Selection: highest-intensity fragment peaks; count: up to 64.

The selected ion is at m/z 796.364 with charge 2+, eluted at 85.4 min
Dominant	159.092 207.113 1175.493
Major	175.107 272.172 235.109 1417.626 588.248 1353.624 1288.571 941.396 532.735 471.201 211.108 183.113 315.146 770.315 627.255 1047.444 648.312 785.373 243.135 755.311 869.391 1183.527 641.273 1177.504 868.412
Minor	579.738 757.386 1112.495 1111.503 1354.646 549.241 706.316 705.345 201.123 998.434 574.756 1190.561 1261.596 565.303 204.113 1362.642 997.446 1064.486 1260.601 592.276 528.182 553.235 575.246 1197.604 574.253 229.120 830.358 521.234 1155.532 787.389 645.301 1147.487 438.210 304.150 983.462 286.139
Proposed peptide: AYWQVHM(ox)DQLEVG
Confidence: 99%
Mods: oxidation on M7; Formula: C71H102N18O22S; Calculated monoisotopic mass: 1590.7137 Da; Intensity explained: 51%; Bonds covered: 8 of 12; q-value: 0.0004; Measured neutral mass: 1590.713 Da; Residues the ladder does not order: A1-Y2, W3-Q4, M7-D8, V12-G13
Peak assignments: 159.092 imm. W; 175.107 y2; 201.123 internal-EV-CO; 207.113 a2; 211.108 internal-EV-H2O; 229.120 internal-EV; 235.109 b2; 243.135 internal-LE; 286.139 y3-H2O; 304.150 y3; 315.146 internal-WQ; 549.241 b4; 579.738 b9-NH3++; 588.248 b9++; 648.312 b5; 785.373 b6; 868.412 b7-CH4SO; 1047.444 b8; 1175.493 b9; 1288.571 b10; 1353.624 b11-CH4SO; 1417.626 b11

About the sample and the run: The sample originates from Mus musculus. The protease here was trypsin. For these measurements the instrument was Orbitrap Exploris 480 and fragmentation was done by HCD.